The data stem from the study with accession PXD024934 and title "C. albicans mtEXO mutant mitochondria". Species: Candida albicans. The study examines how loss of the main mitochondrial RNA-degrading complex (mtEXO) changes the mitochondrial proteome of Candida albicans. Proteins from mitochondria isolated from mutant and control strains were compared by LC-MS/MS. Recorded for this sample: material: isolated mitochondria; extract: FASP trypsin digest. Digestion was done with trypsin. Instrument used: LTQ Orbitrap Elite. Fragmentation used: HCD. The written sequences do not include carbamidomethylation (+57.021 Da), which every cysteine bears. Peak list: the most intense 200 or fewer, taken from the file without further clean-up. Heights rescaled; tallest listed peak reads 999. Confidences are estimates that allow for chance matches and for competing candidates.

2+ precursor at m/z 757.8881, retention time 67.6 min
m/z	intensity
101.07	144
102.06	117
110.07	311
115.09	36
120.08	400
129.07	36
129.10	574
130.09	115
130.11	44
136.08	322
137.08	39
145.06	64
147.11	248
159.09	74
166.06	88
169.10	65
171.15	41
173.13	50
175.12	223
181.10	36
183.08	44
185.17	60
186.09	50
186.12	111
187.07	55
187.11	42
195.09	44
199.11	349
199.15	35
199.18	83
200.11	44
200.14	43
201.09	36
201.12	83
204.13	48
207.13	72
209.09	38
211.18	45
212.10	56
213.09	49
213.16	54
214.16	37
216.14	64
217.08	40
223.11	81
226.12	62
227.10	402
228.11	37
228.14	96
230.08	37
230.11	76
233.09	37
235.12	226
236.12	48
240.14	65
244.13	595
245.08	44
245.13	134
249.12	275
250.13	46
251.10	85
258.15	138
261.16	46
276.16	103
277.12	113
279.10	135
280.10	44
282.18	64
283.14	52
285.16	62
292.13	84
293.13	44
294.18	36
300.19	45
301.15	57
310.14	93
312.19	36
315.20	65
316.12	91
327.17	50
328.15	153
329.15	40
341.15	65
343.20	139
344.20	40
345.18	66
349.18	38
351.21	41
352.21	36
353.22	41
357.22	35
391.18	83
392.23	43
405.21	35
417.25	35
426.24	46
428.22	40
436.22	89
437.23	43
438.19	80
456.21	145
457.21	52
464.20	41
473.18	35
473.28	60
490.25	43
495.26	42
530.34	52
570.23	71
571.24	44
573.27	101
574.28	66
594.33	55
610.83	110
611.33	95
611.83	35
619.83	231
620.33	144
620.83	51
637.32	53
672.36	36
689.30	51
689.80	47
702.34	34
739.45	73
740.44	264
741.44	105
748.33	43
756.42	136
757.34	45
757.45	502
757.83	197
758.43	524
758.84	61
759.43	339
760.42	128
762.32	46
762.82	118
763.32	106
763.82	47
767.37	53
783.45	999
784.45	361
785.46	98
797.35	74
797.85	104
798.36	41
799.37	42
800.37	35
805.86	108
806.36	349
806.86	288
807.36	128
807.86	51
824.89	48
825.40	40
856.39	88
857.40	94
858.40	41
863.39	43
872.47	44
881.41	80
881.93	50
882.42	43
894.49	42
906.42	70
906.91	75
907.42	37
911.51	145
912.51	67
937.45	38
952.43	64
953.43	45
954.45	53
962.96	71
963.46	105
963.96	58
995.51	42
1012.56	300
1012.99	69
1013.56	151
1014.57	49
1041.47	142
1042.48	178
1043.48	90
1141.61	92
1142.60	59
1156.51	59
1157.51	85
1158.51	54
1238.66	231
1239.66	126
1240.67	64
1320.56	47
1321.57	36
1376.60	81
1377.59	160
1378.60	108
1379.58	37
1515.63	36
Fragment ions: y1 175.12; y4 473.28; y7 783.45; y7^2 392.23; y8 911.51; y9 1012.56; y10 1141.61; y11 1238.66; y11^2 619.83; b2 277.12; b9 1042.48; y8-NH3 894.49; y11-H2O^2 610.83; a2 249.12; int. VNA 285.16; int. PET-H2O 310.14; int. TQP 327.17; int. PET 328.15; int. PETQ 456.21; imm. Q 101.07; imm. E 102.06; imm. F 120.08; a2+i 250.13; int. PET+i 329.15; int. PETQ+i 457.21; y11-H2O^2+i 611.33; y11-H2O^2+2i 611.83; y11^2+i 620.33; y11^2+2i 620.83; y7+i 784.45; y7+2i 785.46; y8+i 912.51; y9+i 1013.56; y9+2i 1014.57; b9+i 1043.48; y10+i 1142.60; y11+i 1239.66; y11+2i 1240.67
Candidate peptides: {"FEPETQPNVNALR": 0.99}
Modifications: none
Theoretical neutral mass: 1513.7525 Da
Precursor error: +6.0 ppm
Matched intensity: 28%
Bond coverage: 7 of 12
Source protein: Uncharacterized protein (CAALFM_C600900CA, Q59WW1)
Residues: 285-297
Measured neutral mass: 1513.762 Da
Residues whose order the peaks leave open: F1-E2, P7-V9, N10-L12
Probably co-isolated: GKDNFADEFVDEK [z=2] - y1 147.11; b2 186.12; y2 276.16; b3 301.15; y3 391.18; y4 490.25; y5 637.32; b7 748.33; y8 952.43